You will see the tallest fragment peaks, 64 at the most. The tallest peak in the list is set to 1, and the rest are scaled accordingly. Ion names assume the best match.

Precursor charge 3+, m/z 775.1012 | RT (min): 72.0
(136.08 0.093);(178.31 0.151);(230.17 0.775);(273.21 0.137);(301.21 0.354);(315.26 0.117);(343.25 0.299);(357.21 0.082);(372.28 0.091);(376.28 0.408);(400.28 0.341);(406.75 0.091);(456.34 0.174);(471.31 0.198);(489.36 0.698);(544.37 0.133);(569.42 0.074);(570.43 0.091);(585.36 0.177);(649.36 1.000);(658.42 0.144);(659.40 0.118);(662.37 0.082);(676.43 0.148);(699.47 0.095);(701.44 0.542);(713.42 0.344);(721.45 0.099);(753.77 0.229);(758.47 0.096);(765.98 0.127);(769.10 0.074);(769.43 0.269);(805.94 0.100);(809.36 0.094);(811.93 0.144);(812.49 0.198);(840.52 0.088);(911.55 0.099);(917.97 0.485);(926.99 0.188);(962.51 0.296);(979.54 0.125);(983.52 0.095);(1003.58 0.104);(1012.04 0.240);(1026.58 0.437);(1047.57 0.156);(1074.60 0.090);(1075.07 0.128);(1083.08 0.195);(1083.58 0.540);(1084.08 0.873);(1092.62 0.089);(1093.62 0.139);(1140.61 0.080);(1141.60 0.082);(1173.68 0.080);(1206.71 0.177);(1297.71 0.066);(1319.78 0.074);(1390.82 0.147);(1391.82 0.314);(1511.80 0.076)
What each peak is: 376.28 = y1, 489.36 = y2, 701.44 = y4, 1297.71 = y8, 649.36 = y8++, 1511.80 = y10, 805.94 = y11++, 926.99 = y13++, 962.51 = y14++, 1012.04 = y15++, 301.21 = b1, 400.28 = b2, 471.31 = b3, 585.36 = b4, 713.42 = b5, 812.49 = b6, 911.55 = b7, 1026.58 = b8, 811.93 = b12++, 917.97 = b14++, 840.52 = y5-NH3, 1003.58 = y6-NH3, 273.21 = a1, 372.28 = a2, 769.10 = precursor-H2O+++, 769.43 = precursor-NH3+++, 136.08 = imm. Y, 230.17 = whole tag
Leading candidate: (+229.16)-AVANQVVDNYYRPDLK(+229.16), probability 0.99
Modified residues: a TMT 6/10/11-plex tag on the N-terminus and a TMT 6/10/11-plex tag on K16
Share of listed intensity explained: 58%
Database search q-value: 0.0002
Protein match: Large ribosomal subunit protein eL28z (RPL28A, O82204)
Taxon: Arabidopsis thaliana
Measured neutral mass: 2322.282 Da

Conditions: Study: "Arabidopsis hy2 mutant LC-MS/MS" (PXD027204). Sample organism: Arabidopsis thaliana. Digestion of the proteins employed trypsin. Mass spectrometer Orbitrap Fusion Lumos, fragmentation HCD.